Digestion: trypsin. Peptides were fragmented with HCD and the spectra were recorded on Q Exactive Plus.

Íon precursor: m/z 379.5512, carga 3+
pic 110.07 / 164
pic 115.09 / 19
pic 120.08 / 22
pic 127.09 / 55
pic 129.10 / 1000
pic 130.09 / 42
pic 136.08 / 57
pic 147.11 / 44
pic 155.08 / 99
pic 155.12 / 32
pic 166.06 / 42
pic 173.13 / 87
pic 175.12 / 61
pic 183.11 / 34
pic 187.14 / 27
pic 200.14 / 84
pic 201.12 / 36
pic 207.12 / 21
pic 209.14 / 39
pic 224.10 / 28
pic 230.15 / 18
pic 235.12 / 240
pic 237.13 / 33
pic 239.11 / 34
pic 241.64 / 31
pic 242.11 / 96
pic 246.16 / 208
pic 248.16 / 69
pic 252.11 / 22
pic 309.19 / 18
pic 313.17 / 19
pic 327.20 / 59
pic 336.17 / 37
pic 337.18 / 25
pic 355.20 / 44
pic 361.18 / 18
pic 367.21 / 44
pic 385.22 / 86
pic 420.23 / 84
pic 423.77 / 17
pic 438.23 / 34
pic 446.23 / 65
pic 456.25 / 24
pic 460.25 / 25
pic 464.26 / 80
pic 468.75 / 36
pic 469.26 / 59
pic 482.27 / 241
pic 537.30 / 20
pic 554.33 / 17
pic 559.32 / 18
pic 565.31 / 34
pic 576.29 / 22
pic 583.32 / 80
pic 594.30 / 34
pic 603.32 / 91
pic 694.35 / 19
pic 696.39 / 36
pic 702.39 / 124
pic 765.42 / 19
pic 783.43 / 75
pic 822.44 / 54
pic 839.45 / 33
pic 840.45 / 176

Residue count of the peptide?
Peptide length = 11 residues.

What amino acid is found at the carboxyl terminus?
Lysine (K)

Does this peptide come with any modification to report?
None.

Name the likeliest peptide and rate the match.
1) AKPGSITPHTK 99%

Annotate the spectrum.
- y1-H2O, 129.10
- y4, 482.27
- y8, 840.45
- imm(H), 110.07
- int(PGS), 242.11
- y3, 385.22
- b2, 200.14
- y4-H2O, 464.26
- y5, 583.32
- y7, 783.43
- y2, 248.16
- y9(2+), 469.26
- y8-H2O, 822.44
- y3-H2O, 367.21
- y1, 147.11
- int(PGSI), 355.20
- y1-NH3, 130.09
- int(TPH), 336.17
- y5-H2O, 565.31
- b2-NH3, 183.11
- y4(2+), 241.64
- int(PGS-H2O), 224.10
- b4-NH3, 337.18
- y9-H2O(2+), 460.25
- b6-NH3, 537.30
- y9(3+), 313.17
- y7-H2O, 765.42
- y2-H2O, 230.15
- b6, 554.33